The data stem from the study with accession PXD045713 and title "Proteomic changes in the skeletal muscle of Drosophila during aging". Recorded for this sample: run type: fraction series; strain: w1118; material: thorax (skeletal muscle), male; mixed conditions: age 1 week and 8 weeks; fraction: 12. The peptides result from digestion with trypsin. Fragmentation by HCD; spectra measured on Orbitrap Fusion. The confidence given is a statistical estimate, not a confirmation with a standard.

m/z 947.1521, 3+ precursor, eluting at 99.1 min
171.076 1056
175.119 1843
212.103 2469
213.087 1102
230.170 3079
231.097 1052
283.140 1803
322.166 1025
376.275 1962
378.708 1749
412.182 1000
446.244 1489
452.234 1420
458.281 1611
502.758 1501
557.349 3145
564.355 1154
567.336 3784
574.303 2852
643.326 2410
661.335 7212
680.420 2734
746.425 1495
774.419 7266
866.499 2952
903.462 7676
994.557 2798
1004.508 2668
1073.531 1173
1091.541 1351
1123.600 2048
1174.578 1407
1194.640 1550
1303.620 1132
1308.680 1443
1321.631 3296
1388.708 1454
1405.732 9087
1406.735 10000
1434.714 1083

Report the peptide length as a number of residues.
The peptide is 23 residues long.

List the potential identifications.
  [TMT6plex]-SEQSIETSTELPNAEQWLGHVVR - firm, 99%

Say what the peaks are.
- y1, 175.119
- y5, 567.336
- y6, 680.420
- y7, 866.499
- y8, 994.557
- y9, 1123.600
- y10, 1194.640
- y11, 1308.680
- y12, 1405.732
- b2, 446.244
- b3, 574.303
- b4, 661.335
- b5, 774.419
- b6, 903.462
- b7, 1004.508
- b8, 1091.541
- b10, 1321.631
- b11, 1434.714
- y12-NH3, 1388.708
- b4-H2O, 643.326
- b8-H2O, 1073.531
- b9-H2O, 1174.578
- b10-H2O, 1303.620
- a5, 746.425
- int. PN, 212.103
- int. ET-H2O, 213.087
- int. ET, 231.097
- int. PNA, 283.140
- int. PNAE, 412.182
- tag ion, 230.170
- y12 M+1, 1406.735

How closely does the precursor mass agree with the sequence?
The m/z should be 947.1523 in theory, so the error is -0.2 ppm.